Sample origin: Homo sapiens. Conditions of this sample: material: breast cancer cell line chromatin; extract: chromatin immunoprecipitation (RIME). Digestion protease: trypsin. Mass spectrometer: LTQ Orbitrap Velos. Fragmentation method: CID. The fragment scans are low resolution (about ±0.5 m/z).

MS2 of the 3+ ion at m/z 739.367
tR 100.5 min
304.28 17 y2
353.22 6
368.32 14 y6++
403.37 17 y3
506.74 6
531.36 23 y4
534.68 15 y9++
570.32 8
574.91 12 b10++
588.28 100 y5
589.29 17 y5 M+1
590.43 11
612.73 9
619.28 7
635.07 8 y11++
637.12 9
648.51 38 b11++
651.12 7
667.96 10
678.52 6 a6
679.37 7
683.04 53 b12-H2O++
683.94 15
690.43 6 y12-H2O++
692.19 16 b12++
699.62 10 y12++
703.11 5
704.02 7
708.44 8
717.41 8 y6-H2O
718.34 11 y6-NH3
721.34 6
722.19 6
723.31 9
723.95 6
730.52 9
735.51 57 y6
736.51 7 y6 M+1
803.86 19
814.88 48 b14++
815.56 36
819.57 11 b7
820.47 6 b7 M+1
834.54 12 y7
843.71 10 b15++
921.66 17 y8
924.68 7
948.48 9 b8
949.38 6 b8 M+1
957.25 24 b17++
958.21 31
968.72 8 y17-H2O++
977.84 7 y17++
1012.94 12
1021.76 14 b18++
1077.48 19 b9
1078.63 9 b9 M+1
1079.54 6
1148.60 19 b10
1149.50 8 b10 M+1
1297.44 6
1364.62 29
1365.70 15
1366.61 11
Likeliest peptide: YVSNELLEEAFSVFGQVER (almost certain)
Elemental formula: C100H150N24O33 | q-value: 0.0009 | Protein match: Non-POU domain-containing octamer-binding protein (NONO, Q15233) | Taxon: Homo sapiens | Observed mass: 2215.079 Da | Peptide ends: one end was not made by the enzyme | Residues the ladder does not order: Y1-V2, S3-L7